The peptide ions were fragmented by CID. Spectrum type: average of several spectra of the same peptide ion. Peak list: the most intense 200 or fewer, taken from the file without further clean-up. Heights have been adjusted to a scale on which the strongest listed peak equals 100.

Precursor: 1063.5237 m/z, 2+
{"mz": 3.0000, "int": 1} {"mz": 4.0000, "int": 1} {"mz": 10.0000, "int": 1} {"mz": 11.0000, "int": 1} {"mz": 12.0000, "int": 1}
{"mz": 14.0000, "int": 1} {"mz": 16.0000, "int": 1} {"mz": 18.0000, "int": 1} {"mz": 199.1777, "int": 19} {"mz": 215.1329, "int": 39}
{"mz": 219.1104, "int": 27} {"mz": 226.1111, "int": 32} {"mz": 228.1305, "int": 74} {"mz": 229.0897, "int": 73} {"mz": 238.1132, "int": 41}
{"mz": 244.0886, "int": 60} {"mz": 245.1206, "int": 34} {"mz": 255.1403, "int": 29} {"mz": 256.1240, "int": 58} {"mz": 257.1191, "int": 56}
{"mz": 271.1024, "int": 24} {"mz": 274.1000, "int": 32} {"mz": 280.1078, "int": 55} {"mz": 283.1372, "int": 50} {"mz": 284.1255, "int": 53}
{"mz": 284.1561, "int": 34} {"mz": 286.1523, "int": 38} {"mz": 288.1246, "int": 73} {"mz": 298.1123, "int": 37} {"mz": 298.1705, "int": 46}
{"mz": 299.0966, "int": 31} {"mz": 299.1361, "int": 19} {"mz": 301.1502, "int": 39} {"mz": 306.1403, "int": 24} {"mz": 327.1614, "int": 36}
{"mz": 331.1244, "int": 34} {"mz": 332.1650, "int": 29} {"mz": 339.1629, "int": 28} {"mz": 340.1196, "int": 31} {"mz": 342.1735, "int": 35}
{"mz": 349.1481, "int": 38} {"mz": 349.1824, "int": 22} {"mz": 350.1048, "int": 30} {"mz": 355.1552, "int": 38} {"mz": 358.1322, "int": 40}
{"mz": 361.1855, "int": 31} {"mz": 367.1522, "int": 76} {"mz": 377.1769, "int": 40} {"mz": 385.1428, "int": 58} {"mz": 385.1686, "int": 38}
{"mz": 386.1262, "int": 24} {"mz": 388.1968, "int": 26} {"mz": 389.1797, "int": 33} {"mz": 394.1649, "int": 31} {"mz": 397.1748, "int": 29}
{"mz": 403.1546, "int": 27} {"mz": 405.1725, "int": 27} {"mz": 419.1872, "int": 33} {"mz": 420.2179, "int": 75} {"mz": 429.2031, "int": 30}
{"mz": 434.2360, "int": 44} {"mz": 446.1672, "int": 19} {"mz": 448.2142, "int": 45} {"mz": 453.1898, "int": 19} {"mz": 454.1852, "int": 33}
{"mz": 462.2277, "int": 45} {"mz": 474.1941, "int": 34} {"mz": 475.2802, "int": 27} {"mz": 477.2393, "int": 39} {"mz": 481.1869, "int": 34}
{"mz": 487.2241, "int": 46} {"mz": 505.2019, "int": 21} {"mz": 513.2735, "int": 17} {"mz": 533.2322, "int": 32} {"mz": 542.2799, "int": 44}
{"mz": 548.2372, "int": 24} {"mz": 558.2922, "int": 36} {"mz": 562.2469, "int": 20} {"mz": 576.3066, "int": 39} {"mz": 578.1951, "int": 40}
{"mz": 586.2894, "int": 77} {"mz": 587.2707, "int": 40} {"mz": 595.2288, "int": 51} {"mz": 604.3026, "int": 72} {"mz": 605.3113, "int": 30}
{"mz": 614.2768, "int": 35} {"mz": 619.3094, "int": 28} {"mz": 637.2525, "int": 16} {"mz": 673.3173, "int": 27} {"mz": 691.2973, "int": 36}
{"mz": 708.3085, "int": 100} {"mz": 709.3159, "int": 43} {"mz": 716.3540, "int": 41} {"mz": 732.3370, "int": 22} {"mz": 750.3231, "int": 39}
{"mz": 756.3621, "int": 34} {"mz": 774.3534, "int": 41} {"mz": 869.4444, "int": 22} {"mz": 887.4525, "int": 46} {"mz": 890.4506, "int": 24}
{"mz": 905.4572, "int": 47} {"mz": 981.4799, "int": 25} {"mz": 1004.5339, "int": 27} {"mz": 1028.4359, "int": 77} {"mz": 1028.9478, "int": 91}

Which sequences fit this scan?
#1 AATGFGVSTLVEWVLNNSSSS, probability 99%

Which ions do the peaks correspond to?
280.1078 is y3 | 367.1522 is y4 | 481.1869 is y5 | 595.2288 is y6 | 708.3085 is y7 | 301.1502 is b4 | 448.2142 is b5 | 604.3026 is b7 | 905.4572 is b10 | 1004.5339 is b11 | 578.1951 is y6-NH3 | 691.2973 is y7-NH3 | 226.1111 is b3-H2O | 283.1372 is b4-H2O | 487.2241 is b6-H2O | 586.2894 is b7-H2O | 673.3173 is b8-H2O | 774.3534 is b9-H2O | 887.4525 is b10-H2O | 420.2179 is a5 | 576.3066 is a7 | 306.1403 is internal TGF | 342.1735 is internal LNN | 361.1855 is internal GFGV | 377.1769 is internal ATGF | 403.1546 is internal NNSS | 429.2031 is internal LNNS | 513.2735 is internal WVLN | 605.3113 is b7 M+1 | 709.3159 is y7 M+1

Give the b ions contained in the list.
b4, b5, b7, b10 and b11.